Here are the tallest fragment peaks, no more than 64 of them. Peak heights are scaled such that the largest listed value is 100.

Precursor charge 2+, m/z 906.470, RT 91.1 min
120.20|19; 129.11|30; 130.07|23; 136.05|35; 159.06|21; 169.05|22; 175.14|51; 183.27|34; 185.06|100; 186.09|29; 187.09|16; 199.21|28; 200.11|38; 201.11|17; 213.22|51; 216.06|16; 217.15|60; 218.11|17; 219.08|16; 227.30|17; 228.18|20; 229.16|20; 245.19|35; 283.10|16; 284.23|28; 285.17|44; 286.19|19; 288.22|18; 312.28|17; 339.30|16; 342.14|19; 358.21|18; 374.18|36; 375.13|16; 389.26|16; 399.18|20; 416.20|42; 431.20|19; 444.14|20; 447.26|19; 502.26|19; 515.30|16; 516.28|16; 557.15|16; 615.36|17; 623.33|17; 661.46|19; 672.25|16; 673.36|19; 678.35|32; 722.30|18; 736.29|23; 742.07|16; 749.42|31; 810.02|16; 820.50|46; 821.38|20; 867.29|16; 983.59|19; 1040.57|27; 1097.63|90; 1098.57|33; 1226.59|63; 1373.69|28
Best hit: IVEPFEGGYAAYVLQR - 99%
Modifications: none
Formula: C85H126N20O24
Monoisotopic mass: 1810.9254 Da
Share of listed intensity explained: 47%
Annotation: 175.14 (y1 +R), 416.20 (y3 +LQ), 515.30 (y4 +V), 678.35 (y5 +Y), 749.42 (y6 +A), 820.50 (y7 +A), 983.59 (y8 +Y), 1040.57 (y9 +G), 1097.63 (y10 +G), 1226.59 (y11 +E), 1373.69 (y12 +F), 213.22 (b2 +IV), 342.14 (b3 +E), 285.17 (y2-H2O), 399.18 (y3-NH3), 661.46 (y5-NH3), 185.06 (a2), 120.20 (immonium F), 136.05 (immonium Y), 821.38 (y7 iso1), 1098.57 (y10 iso1)

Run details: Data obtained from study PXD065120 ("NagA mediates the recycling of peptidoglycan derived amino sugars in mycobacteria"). Sample organism: Mycolicibacterium smegmatis. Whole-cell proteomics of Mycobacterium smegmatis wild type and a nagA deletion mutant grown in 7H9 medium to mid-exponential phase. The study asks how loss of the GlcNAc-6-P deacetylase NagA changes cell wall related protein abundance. The protease here was trypsin. Measured on Orbitrap Fusion. MS2 resolution: low (0.5 m/z tolerance).